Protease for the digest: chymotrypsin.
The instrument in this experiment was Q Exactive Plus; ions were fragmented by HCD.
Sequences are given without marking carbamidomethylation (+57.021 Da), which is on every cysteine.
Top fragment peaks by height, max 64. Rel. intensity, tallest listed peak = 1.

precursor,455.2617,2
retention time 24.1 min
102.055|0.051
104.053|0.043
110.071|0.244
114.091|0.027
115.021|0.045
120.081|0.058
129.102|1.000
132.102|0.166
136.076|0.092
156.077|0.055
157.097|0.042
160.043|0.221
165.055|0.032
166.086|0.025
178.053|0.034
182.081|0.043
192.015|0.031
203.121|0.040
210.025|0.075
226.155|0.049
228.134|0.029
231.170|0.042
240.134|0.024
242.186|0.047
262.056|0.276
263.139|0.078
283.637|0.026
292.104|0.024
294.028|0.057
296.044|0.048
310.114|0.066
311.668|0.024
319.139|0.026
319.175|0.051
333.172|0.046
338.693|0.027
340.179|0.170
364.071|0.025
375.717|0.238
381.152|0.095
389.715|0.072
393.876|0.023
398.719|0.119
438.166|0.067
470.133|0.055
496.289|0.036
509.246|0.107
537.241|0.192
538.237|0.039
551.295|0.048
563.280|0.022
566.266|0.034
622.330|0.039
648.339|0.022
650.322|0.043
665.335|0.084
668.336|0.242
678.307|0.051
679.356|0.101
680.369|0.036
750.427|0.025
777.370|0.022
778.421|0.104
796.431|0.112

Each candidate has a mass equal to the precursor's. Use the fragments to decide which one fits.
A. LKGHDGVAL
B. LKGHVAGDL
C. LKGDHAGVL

(C)

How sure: 99%
Peak identities: 132.102 [y1], 231.170 [y2], 496.289 [y5], 668.336 [y7], 796.431 [y8], 398.719 [y8(2+)], 242.186 [b2], 551.295 [b5], 622.330 [b6], 311.668 [b6(2+)], 679.356 [b7], 340.179 [b7(2+)], 778.421 [b8], 389.715 [b8(2+)], 114.091 [y1-18], 650.322 [y7-18], 750.427 [a8], 228.134 [int AGV], 310.114 [int GDH], 381.152 [int GDHA], 110.071 [imm H]